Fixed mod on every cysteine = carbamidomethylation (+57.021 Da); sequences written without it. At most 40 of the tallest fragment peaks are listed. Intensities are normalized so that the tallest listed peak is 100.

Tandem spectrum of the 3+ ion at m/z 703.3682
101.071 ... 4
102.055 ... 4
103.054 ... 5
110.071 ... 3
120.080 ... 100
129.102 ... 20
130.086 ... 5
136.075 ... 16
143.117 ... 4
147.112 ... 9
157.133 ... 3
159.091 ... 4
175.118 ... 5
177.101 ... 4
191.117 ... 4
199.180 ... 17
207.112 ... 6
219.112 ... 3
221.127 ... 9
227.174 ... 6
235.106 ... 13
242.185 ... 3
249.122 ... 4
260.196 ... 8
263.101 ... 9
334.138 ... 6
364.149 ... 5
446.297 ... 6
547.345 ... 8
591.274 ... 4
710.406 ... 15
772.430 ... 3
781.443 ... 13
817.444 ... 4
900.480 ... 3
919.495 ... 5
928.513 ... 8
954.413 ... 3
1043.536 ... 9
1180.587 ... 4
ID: LLKEEGFTFDFAYTSVLK
P(correct): 99%
Molecular formula: C101H150N20O29; Precursor error: -2.4 ppm; Intensity explained: 87%; Residues the ladder does not order: K3-F7, T8-F9, S15-V16
Fragment assignments: imm E at 102.055; imm F at 120.080; y1-H2O at 129.102; y1-NH3 at 130.086; imm Y at 136.075; y1 at 147.112; int FA-CO at 191.117; a2 at 199.180; int AY-CO at 207.112; int FA at 219.112; int FT-CO at 221.127; b2 at 227.174; int AY at 235.106; y2-H2O at 242.185; int FT at 249.122; y2 at 260.196; int FD at 263.101; int EGF at 334.138; int TFD at 364.149; y4 at 446.297; y5 at 547.345; y6 at 710.406; y7 at 781.443; b7 at 817.444; b8-H2O at 900.480; y8 at 928.513; y9 at 1043.536; b10 at 1180.587

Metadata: For digestion, trypsin was used. The measurements used Q Exactive HF as the mass spectrometer and HCD for fragmentation.